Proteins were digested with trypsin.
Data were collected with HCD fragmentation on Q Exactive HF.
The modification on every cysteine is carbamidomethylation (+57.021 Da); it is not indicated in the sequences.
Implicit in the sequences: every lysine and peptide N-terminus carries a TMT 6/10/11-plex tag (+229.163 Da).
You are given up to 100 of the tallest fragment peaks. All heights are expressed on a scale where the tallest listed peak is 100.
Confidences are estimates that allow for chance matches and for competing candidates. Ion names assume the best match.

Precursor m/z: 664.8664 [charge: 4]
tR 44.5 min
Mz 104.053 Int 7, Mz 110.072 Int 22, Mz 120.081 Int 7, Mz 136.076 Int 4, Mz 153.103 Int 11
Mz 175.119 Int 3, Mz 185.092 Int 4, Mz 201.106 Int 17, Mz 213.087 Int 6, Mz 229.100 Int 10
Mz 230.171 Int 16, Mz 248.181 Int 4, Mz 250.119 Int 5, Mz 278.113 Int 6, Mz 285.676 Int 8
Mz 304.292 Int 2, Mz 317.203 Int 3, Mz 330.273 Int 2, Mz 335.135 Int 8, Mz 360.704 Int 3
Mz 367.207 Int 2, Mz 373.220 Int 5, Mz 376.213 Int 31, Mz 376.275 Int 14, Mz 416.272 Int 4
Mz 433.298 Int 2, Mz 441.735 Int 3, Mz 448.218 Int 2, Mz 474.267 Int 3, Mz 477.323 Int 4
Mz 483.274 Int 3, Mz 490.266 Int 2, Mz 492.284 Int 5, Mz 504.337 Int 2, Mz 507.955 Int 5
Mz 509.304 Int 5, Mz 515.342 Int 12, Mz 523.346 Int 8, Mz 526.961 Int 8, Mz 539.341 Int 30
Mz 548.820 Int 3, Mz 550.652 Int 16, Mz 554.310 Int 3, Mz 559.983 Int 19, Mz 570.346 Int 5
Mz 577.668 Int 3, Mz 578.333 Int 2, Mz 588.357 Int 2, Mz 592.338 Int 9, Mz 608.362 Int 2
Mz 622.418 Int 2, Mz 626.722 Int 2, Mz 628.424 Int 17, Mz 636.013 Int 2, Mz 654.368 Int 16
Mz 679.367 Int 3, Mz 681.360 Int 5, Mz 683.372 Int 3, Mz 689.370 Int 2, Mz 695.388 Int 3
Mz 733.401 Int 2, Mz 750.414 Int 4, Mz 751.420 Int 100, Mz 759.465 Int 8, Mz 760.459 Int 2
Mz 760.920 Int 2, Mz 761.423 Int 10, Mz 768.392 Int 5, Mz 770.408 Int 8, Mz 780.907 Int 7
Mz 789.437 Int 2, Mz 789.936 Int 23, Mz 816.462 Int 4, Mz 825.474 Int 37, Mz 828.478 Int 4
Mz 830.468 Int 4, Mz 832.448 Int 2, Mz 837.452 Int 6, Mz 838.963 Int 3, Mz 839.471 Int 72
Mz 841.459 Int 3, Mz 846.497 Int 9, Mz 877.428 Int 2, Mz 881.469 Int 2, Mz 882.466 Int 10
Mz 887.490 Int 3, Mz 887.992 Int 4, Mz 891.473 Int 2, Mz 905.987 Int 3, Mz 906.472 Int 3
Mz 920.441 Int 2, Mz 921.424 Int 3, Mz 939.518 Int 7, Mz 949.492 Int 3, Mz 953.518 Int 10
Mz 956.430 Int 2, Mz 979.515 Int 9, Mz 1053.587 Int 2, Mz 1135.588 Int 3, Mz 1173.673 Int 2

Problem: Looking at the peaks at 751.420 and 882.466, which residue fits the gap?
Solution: The step is 131.046; methionine (M) has residue mass 131.040 and matches it.

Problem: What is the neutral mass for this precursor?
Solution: Subtract 1.00728 from the m/z and multiply the result by 4: 2655.436 Da.

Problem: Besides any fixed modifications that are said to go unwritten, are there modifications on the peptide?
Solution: No modification to report.

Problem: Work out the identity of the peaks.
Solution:
m/z 104.05: imm M
m/z 110.07: imm H
m/z 136.08: imm Y
m/z 185.09: internal PD-CO
m/z 201.11: internal PM-CO
m/z 213.09: internal PD
m/z 229.10: internal PM
m/z 230.17: whole tag
m/z 317.20: b1
m/z 367.21: y4-H2O++
m/z 376.21: y4++
m/z 416.27: b2
m/z 441.74: y5++
m/z 483.27: b7-H2O++
m/z 490.27: y6++
m/z 492.28: b7++
m/z 507.96: b12+++
m/z 515.34: b3
m/z 526.96: b13+++
m/z 539.34: y2
m/z 548.82: b8++
m/z 559.98: b14+++
m/z 570.35: internal PDK
m/z 592.34: b15+++
m/z 628.42: b4
m/z 636.01: b16+++
m/z 654.37: y3
m/z 751.42: y4
m/z 759.47: b5
m/z 761.42: b12++
m/z 780.91: y12++
m/z 789.94: b13++
m/z 828.48: b6-H2O
m/z 830.47: b14-H2O++
m/z 837.45: y13++
m/z 839.47: b14++
m/z 846.50: b6
m/z 882.47: y5
m/z 887.99: b15++
m/z 905.99: y14++
m/z 949.49: y15++
m/z 953.52: b16++
m/z 979.52: y6

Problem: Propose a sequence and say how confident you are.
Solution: {"SVVLMSHLGRPDGVPMPDKY": "confident, 99%"}

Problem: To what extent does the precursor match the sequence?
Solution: Using the theoretical m/z of 664.8643, one obtains an error of +3.1 ppm.

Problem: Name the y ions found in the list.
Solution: y2, y3, y4, y5, y6, y12, y13, y14 and y15.